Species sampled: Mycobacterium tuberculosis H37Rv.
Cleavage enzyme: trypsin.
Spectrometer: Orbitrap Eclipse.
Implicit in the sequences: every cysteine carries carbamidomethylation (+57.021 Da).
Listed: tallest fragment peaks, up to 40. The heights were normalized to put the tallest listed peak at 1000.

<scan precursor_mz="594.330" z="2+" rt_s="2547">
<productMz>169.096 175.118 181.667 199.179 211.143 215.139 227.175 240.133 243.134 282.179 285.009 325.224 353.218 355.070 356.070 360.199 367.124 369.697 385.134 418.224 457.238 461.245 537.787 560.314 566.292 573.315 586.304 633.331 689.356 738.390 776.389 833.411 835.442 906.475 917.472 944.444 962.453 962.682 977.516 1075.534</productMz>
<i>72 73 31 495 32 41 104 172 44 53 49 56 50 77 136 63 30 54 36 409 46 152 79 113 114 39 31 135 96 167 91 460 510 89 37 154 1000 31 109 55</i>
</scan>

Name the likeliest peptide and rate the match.
IPAAPPSGPQPR (very high, 99%)

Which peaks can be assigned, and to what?
835.442 = y8, 418.224 = y8++, 240.133 = internal-PAA, 738.390 = y7, 977.516 = y10, 906.475 = y9, 537.787 = y11++, 175.118 = y1, 325.224 = a4, 369.697 = y7++, 282.179 = b3, 353.218 = b4, 211.143 = b2
Likely also present: LIEGSEVTGQR (2+, m/z 594.81): 227.175 = b2, 360.199 = y3, 461.245 = y4, 560.314 = y5, 689.356 = y6, 776.389 = y7, 833.411 = y8, 962.453 = y9, 1075.534 = y10